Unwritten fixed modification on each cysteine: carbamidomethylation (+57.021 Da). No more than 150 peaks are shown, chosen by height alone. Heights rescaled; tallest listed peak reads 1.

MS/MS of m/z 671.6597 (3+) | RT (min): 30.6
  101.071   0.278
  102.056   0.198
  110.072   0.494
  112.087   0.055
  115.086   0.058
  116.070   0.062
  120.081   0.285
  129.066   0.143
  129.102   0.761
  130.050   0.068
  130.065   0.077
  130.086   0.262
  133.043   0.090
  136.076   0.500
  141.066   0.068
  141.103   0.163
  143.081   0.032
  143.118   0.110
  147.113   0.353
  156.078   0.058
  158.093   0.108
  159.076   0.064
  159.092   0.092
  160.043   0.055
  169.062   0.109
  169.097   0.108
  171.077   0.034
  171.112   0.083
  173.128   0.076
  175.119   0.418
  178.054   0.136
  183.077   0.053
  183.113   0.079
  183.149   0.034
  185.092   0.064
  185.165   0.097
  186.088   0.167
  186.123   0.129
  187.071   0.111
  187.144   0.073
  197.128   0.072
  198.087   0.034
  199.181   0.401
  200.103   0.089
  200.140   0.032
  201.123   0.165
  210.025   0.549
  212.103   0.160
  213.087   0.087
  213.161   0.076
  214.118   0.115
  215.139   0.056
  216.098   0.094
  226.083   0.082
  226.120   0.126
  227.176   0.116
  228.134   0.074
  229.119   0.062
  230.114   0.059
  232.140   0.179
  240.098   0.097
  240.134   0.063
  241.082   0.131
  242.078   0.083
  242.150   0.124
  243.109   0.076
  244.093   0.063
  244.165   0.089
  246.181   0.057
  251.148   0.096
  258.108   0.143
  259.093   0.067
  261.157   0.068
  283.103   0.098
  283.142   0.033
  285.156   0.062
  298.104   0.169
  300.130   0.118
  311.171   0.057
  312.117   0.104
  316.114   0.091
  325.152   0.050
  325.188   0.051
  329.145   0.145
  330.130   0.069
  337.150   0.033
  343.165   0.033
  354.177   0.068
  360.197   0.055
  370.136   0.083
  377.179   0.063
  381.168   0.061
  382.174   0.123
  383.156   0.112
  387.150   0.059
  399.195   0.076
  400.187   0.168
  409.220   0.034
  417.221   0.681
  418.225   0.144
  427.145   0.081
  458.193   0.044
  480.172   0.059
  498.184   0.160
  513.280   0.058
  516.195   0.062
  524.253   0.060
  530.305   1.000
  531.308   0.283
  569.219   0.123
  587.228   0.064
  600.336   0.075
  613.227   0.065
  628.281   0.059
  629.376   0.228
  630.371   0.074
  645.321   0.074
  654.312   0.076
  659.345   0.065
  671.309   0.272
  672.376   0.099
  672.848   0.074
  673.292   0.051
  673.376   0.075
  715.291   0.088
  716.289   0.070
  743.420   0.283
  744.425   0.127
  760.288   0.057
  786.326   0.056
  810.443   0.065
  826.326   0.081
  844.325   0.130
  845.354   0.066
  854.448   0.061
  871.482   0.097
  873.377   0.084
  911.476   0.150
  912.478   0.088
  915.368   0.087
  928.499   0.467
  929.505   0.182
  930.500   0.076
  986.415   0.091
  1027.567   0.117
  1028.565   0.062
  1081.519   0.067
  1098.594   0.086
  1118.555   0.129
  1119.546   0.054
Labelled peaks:
ion	m/z
imm Q	101.071
a1	102.056
imm R-NH3	112.087
y1-NH3	158.093
a2	159.076
b2-H2O	169.062
y1	175.119
b2	187.071
internal-AVG	228.134
y2	232.140
internal-AAV	242.150
internal-GQG	243.109
internal-VGQ	285.156
b3-H2O	298.104
internal-GQN	300.130
internal-EEA-H2O	312.117
b3	316.114
internal-AQE	329.145
internal-EEA	330.130
y3	360.197
internal-GEEA	387.150
y4	417.221
y4 isotope	418.225
b4-H2O	427.145
b5-H2O	498.184
y5-NH3	513.280
b5	516.195
y5	530.305
y5 isotope	531.308
b6-H2O	569.219
b6	587.228
y6	629.376
b7	715.291
b7 isotope	716.289
y7	743.420
y7 isotope	744.425
b8-H2O	826.326
b8	844.325
y8-NH3	854.448
y8	871.482
y9-NH3	911.476
y9-NH3 isotope	912.478
b9	915.368
y9	928.499
y9 isotope	929.505
y9 2nd isotope	930.500
b10	986.415
y10	1027.567
y10 isotope	1028.565
y11	1098.594
Sequence: EGEEAAQEAAVGQNVIGQGR (high, 99%)
PTMs: none | Backbone bonds with an ion: 17 of 19 | Species: Homo sapiens | Precursor neutral mass: 2011.957 Da | Order taken from the database: E1-G2, E4-A5

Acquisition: Organism(s): Homo sapiens. Experimental condition: material: ejaculated spermatozoa. Proteolysis: trypsin. The fragments were produced by HCD.